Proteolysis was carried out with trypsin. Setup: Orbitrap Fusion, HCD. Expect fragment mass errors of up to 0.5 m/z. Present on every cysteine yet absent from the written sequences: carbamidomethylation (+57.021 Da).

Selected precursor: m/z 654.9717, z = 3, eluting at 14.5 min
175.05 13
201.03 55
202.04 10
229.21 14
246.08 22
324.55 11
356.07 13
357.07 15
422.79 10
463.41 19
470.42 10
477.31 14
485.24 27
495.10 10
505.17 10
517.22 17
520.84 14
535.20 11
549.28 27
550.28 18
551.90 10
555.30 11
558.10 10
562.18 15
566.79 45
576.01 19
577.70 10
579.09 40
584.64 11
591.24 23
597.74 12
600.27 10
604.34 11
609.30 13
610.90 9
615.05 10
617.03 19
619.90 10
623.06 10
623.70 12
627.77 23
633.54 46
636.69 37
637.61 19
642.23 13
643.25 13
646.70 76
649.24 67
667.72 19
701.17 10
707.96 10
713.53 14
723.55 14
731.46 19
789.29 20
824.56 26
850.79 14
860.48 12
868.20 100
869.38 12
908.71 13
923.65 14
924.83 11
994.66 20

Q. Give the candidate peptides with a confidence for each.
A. DLSADKTTHAGTESSSEAR (prob. 99%)

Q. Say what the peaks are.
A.
ion	m/z
y1	175.05
y2	246.08
y5	549.28
y6	636.69
y9	923.65
y10	994.66
y13++	667.72
y15++	789.29
y16++	824.56
y17++	868.20
y17+++	579.09
b2	229.21
b10++	520.84
b14++	707.96
a2	201.03
y12++ or y18+++	617.03
b7 or y14++	731.46
precursor-H2O+++	649.24
y6 isotope	637.61

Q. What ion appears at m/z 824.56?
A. Ion: y16++. m/z: 824.56. Corresponds to the last 16 residues (ADKTTHAGTESSSEAR), charge 2+.